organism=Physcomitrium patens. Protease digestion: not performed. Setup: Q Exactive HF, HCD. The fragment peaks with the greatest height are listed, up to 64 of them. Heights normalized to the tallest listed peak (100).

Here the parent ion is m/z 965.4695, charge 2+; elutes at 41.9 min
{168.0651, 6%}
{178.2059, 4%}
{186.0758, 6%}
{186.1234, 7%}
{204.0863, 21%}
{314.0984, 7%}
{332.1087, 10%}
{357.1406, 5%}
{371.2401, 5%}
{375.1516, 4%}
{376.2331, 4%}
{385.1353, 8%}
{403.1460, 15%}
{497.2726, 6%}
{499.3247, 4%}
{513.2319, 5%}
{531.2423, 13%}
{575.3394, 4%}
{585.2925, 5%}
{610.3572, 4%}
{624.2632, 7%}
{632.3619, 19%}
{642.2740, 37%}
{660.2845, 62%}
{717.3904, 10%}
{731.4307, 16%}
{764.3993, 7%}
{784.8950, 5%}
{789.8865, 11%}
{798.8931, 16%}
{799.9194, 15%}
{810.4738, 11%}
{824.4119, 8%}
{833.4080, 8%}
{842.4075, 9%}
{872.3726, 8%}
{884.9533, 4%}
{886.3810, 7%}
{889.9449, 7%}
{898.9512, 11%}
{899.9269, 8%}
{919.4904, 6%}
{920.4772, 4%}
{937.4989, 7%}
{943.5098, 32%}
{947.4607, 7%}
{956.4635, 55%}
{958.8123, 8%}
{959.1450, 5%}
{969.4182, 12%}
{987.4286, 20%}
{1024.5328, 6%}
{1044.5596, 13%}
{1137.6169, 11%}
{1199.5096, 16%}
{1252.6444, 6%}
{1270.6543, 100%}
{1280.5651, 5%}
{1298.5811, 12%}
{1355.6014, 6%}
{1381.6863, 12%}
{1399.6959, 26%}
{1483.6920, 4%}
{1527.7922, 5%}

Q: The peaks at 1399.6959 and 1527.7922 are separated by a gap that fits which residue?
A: Spacing 128.0963 -> lysine (K), residue mass 128.0950.

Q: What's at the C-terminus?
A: D, that is, aspartate.

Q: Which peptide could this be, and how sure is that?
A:
#1 ESDAKEPETPDVGKLSLD - confident, 99%

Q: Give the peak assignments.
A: 1270.6543 y12, 660.2845 b6, 956.4635 precursor-18^2, 642.2740 b6-18, 943.5098 y9, 1399.6959 y13, 987.4286 b9, 632.3619 y6, 731.4307 y7, 798.8931 b15^2, 1199.5096 b11, 799.9194 y15^2, 403.1460 b4, 1044.5596 y10, 531.2423 b5, 969.4182 b9-18, 1381.6863 y13-18, 1298.5811 b12, 789.8865 b15-18^2, 898.9512 b17^2, 332.1087 b3, 842.4075 b16^2, 385.1353 b4-18, 833.4080 b16-18^2, 886.3810 b8, 314.0984 b3-18, 764.3993 y14^2, 889.9449 b17-18^2, 186.1234 internal GK, 1252.6444 y12-18, 1355.6014 b13, 497.2726 internal PDVGK, 513.2319 b5-18, 1527.7922 y14, 1280.5651 b12-18, 1483.6920 b14, 575.3394 y5, 610.3572 internal PDVGKL, 375.1516 a4

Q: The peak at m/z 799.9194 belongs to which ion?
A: m/z: 799.9194 | Ion: y15^2 | Description: the last 15 residues (AKEPETPDVGKLSLD), charge 2+

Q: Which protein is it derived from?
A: Uncharacterized protein (LOC112275912, A0A2K1IJ93), residues 130 to 147.

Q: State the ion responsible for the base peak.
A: mz=1270.6543; ion=y12; description=the last 12 residues (PETPDVGKLSLD), charge 1+